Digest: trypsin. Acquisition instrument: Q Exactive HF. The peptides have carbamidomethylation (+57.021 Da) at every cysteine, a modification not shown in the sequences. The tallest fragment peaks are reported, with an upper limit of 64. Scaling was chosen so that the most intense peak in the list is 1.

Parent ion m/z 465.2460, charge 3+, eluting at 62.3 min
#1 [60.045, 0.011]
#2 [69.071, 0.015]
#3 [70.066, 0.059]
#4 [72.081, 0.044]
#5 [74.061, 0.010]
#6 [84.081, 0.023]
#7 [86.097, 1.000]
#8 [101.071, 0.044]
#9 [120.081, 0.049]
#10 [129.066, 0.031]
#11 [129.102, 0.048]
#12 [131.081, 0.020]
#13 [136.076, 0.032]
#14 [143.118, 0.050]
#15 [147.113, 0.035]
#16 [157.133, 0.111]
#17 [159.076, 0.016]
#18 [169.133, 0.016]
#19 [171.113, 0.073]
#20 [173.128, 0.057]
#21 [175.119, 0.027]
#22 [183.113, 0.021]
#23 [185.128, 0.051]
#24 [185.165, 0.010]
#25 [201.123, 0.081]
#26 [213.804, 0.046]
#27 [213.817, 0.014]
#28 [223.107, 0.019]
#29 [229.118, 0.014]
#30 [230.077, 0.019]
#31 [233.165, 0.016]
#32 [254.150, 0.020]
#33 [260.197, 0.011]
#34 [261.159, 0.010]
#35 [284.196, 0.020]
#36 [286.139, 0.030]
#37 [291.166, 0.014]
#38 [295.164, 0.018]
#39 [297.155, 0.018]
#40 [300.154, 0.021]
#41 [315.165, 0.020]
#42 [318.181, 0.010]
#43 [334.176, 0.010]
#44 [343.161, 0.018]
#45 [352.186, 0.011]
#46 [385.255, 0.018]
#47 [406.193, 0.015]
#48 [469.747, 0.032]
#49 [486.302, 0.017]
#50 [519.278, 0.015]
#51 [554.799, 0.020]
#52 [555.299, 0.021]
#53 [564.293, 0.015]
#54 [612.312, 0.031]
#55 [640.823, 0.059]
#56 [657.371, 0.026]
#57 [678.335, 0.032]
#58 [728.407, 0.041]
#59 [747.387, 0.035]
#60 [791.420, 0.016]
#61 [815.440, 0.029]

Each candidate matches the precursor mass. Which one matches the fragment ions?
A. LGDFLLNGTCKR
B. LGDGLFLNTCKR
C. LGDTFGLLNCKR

Answer: B, LGDGLFLNTCKR.

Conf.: almost certain
Peaks accounted for: 175.119: y1 | 564.293: y4 | 678.335: y5 | 791.420: y6 | 469.747: y7(2+) | 554.799: y9(2+) | 612.312: y10(2+) | 640.823: y11(2+) | 171.113: b2 | 286.139: b3 | 343.161: b4 | 143.118: a2 | 315.165: a4 | 230.077: GDG internal | 233.165: LF-28 internal | 261.159: LF internal | 318.181: GLF internal | 74.061: imm. T | 84.081: imm. K-17 | 86.097: imm. L/I | 120.081: imm. F | 555.299: y9(2+)+i